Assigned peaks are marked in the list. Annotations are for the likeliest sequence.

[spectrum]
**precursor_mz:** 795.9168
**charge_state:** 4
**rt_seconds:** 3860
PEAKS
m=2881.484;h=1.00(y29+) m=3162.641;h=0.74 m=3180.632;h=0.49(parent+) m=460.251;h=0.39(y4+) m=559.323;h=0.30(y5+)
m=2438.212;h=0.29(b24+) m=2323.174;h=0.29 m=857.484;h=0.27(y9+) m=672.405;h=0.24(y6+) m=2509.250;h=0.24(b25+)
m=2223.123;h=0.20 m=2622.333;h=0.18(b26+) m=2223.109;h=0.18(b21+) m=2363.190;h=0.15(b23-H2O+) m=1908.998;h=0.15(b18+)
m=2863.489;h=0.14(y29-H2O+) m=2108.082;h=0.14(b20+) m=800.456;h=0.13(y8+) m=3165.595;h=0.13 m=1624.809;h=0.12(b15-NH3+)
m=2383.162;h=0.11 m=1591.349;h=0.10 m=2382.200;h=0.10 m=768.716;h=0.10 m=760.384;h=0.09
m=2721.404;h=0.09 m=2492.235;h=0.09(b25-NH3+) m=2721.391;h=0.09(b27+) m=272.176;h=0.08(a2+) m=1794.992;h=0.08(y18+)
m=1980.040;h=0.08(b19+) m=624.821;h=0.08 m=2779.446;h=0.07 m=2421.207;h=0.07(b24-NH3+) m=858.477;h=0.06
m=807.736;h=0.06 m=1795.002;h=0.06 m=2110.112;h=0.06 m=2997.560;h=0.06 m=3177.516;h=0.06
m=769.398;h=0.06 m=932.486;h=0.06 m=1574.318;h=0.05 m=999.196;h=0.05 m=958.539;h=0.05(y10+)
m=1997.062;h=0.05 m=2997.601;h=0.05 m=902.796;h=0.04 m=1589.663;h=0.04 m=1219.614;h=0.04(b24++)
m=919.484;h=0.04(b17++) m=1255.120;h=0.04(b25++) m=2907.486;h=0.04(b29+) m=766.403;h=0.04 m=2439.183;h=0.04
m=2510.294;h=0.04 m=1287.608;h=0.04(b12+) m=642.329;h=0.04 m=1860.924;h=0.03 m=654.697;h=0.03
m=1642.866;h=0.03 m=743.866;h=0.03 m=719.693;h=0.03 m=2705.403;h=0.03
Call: WLSTTRPDDGSAVVRPVAAQDTGGAIVGEVR
Estimated confidence: secure, 99%
Mods: none; Intensity explained: 61%; Bond coverage: 15 of 30; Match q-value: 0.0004; Specificity: one end was not made by the enzyme

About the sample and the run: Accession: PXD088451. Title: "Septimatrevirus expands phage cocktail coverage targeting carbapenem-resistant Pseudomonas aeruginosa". For digestion, trypsin was used. MS instrument: timsTOF HT.